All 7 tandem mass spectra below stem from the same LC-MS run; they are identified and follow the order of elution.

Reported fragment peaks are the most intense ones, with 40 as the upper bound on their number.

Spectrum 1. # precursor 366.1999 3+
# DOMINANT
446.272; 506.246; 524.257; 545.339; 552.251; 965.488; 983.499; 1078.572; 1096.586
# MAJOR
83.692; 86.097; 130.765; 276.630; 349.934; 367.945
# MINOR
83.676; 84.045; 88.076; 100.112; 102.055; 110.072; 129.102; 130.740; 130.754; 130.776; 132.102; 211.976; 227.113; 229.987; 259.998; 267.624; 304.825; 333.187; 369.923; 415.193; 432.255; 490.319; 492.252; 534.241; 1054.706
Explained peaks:
- 132.102: y1+
- 446.272: y4+
- 545.339: y5+
- 415.193: b3+
- 552.251: b4+
- 276.630: b4++
- 965.488: b8+
- 333.187: y6-NH3++
- 534.241: b4-H2O+
- 267.624: b4-H2O++
- 102.055: a1+
- 524.257: a4+
- 1096.586: parent+
- 84.045: E-H2O immonium
- 86.097: L/I immonium
- 110.072: H immonium
Match: EREHVSRAL 0.99

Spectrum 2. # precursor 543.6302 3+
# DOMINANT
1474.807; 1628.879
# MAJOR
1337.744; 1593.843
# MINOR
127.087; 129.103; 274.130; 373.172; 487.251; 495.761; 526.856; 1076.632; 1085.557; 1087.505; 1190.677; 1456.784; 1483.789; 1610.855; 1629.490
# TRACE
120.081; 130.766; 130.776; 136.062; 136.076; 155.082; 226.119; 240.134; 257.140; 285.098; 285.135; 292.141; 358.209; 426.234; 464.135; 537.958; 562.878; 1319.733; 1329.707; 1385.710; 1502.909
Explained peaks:
- 358.209: y4+
- 1076.632: y10+
- 1190.677: y11+
- 1337.744: y12+
- 1474.807: y13+
- 155.082: b2+
- 292.141: b3+
- 1385.710: b13+
- 129.103: y1-H2O+
- 1319.733: y12-H2O+
- 1456.784: y13-H2O+
- 274.130: b3-H2O+
- 127.087: a2+
- 537.958: parent-NH3+++
- 1628.879: parent+
- 257.140: internal HF-CO
- 285.135: internal HF
- 120.081: F immonium
Match: GPHFNPLSRKHGGPK 0.90

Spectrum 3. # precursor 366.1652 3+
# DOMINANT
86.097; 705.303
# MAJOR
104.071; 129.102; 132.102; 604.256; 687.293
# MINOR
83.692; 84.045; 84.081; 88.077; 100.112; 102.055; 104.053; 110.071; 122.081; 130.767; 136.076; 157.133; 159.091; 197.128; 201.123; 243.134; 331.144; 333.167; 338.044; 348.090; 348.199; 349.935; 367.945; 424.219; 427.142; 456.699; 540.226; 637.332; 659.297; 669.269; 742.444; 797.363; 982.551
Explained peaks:
- 132.102: y1+
- 604.256: b5+
- 705.303: b6+
- 243.134: y2-H2O+
- 687.293: b6-H2O+
- 84.045: E-H2O immonium
- 86.097: L/I immonium
- 102.055: E immonium
- 104.053: M immonium
- 110.071: H immonium
Match: NHSHQTMEL 0.90

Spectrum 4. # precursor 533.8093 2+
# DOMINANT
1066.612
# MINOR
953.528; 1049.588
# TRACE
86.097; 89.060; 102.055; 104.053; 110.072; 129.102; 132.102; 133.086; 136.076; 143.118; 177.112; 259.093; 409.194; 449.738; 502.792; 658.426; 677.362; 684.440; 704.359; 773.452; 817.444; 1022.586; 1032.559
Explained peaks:
- 132.102: y1+
- 658.426: y6+
- 773.452: y7+
- 409.194: b3+
- 704.359: b6-NH3+
- 817.444: b7-NH3+
- 1066.612: parent+
- 86.097: L/I immonium
- 110.072: H immonium
Match: HRDGRVITL 0.90

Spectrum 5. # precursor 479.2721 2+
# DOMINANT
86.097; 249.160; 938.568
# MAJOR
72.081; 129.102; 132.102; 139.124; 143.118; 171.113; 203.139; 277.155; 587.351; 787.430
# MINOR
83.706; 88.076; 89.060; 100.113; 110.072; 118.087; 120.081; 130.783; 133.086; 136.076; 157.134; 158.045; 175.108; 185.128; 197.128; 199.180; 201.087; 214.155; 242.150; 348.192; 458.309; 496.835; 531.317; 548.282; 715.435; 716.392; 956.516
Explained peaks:
- 458.309: y4+
- 587.351: y5+
- 716.392: y6+
- 787.430: y7+
- 171.113: b2+
- 242.150: b3+
- 143.118: a2+
- 214.155: a3+
- 72.081: V immonium
- 86.097: L/I immonium
Match: GLAEELVRA 0.95 / GLAEVIAER 0.05

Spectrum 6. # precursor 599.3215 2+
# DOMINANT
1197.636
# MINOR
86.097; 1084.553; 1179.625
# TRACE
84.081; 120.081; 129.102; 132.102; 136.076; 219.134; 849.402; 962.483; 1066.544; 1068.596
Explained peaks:
- 132.102: y1+
- 219.134: y2+
- 1068.596: y8+
- 1066.544: b8+
- 849.402: b6-NH3+
- 962.483: b7-NH3+
- 1197.636: parent+
- 86.097: L/I immonium
- 120.081: F immonium
- 136.076: Y immonium
Match: ERNRYFISL 0.90

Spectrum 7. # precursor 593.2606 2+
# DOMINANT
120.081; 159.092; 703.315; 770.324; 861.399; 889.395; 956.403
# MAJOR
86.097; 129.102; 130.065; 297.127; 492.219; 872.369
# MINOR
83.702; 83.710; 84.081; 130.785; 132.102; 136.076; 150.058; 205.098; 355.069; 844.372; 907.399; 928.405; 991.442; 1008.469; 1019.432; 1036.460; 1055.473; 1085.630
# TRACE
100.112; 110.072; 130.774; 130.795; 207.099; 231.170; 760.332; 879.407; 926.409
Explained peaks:
- 150.058: y1+
- 297.127: y2+
- 492.219: b4+
- 703.315: b6+
- 889.395: b7+
- 1036.460: b8+
- 872.369: b7-NH3+
- 1019.432: b8-NH3+
- 861.399: a7+
- 1008.469: a8+
- 120.081: F immonium
- 136.076: Y immonium
- 159.092: W immonium
Match: YRGDPNWFM 0.99

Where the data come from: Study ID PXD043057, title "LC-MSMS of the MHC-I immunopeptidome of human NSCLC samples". The sample was obtained from Homo sapiens. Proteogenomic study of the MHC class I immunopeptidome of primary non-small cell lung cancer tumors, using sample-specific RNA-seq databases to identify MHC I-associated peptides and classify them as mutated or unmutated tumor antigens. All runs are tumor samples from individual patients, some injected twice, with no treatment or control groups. The peptides were not produced by a protease digestion step. MS used: orbitrap.